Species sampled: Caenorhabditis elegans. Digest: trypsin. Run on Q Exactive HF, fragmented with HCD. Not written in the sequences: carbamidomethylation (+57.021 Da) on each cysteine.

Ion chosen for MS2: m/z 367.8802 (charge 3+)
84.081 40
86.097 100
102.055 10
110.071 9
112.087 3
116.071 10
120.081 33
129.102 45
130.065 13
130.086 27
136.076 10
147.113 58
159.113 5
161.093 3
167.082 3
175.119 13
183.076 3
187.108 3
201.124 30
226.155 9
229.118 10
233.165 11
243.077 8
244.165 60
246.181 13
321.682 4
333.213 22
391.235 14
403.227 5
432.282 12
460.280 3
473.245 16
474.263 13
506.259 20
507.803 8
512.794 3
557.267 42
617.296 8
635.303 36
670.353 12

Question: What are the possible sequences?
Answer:
1) STRPDIVSVK, probability 99%

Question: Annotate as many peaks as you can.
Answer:
m/z 84.081: imm K-NH3
m/z 86.097: imm L/I
m/z 112.087: imm R-NH3
m/z 129.102: y1-H2O
m/z 130.086: y1-NH3
m/z 147.113: y1
m/z 161.093: a2
m/z 246.181: y2
m/z 333.213: y3
m/z 432.282: y4
m/z 507.803: y9^2
m/z 557.267: b5
m/z 670.353: b6

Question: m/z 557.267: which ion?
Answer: The peak at m/z 557.267 is assigned to b5, which represents the first 5 residues (STRPD), charge 1+.

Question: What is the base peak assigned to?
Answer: Peak at m/z 86.097, assigned imm L/I: the immonium ion of leucine or isoleucine.